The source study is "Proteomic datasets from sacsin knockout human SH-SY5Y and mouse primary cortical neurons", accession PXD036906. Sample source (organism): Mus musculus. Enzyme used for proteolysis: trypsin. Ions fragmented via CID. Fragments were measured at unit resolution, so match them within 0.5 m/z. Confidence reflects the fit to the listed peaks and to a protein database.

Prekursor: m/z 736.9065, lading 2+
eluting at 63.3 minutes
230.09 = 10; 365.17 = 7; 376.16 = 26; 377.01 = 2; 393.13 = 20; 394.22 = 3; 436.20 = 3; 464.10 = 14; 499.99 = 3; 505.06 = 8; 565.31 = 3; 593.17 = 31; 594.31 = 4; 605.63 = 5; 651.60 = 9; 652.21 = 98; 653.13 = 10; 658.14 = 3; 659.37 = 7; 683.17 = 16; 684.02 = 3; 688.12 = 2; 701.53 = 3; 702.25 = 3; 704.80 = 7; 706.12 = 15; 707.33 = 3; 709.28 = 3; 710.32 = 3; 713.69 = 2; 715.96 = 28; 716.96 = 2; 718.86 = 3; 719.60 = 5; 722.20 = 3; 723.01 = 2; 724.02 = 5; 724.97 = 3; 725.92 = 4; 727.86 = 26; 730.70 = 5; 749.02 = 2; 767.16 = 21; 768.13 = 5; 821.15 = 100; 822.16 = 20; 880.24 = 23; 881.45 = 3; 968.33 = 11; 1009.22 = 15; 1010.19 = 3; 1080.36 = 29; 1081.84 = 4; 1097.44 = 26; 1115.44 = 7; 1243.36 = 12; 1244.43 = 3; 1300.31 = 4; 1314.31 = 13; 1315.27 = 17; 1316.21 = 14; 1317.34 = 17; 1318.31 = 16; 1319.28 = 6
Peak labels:
376.16	y1+
652.21	y3+
767.16	y4+
880.24	y5+
1009.22	y6+
1080.36	y7+
393.13	b1+
464.10	b2+
593.17	b3+
706.12	b4+
821.15	b5+
968.33	b6+
1097.44	b7+
688.12	b4-H2O+
365.17	a1+
436.20	a2+
565.31	a3+
727.86	precursor-H2O++
377.01	y1+ M+1
394.22	b1+ M+1
594.31	b3+ M+1
653.13	y3+ M+1
768.13	y4+ M+1
822.16	b5+ M+1
1010.19	y6+ M+1
Leading candidate: (tmt)-YAELDFEK(tmt)
Reliability: confident
Molecular formula: C63[13C]8H107N11[15N]2O20 | Matched intensity: 66% | Bond coverage: 7 of 7 | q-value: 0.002 | Protein: Adhesion G protein-coupled receptor B1 (Adgrb1, Q3UHD1) | Position in protein: 1475-1482 | Order taken from the database: none